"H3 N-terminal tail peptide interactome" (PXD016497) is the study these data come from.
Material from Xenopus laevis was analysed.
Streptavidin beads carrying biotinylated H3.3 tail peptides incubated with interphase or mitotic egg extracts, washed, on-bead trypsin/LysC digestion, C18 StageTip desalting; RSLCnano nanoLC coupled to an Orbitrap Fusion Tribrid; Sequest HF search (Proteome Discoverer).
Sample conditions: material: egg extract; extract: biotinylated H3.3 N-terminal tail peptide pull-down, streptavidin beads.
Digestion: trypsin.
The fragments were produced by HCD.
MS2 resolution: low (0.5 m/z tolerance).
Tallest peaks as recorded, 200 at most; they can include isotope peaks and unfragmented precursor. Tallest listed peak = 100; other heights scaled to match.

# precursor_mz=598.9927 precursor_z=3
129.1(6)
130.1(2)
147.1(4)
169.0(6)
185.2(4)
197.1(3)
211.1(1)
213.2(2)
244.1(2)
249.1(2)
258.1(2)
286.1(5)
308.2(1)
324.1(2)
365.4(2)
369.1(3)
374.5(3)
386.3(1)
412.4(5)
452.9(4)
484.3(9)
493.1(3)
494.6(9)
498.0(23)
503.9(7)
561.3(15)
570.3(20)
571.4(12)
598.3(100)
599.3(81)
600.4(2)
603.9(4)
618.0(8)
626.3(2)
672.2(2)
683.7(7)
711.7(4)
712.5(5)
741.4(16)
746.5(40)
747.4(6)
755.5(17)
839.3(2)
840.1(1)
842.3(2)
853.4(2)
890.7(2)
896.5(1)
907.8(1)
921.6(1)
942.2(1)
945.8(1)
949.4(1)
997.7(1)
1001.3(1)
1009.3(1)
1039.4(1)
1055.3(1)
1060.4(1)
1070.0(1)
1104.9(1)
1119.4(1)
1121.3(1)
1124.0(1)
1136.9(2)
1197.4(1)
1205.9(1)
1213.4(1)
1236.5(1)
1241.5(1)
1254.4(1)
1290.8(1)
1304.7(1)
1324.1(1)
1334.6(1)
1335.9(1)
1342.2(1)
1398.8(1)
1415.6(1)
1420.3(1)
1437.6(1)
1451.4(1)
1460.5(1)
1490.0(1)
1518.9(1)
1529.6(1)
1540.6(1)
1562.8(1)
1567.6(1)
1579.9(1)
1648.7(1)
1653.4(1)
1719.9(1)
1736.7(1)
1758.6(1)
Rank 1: RLTSLRQEHLMGSPVA [99%]
Modifications: none
Theoretical neutral mass: 1793.9570 Da
Precursor mass error: -0.4 ppm
Observed mass: 1793.956 Da
Residues the ladder does not order: R1-E8, H9-L10, P14-V15
Annotated peaks: 286.1 [y3 +PVA], 561.3 [y6 +MGS], 493.1 [b8(2+)], 618.0 [b10(2+) +HL], 683.7 [b11(2+) +M], 711.7 [b12(2+) +G], 755.5 [b13(2+) +S], 853.4 [b15(2+) +PV], 603.9 [y11-H2O(2+)], 746.5 [b13-H2O(2+)], 129.1 [a1]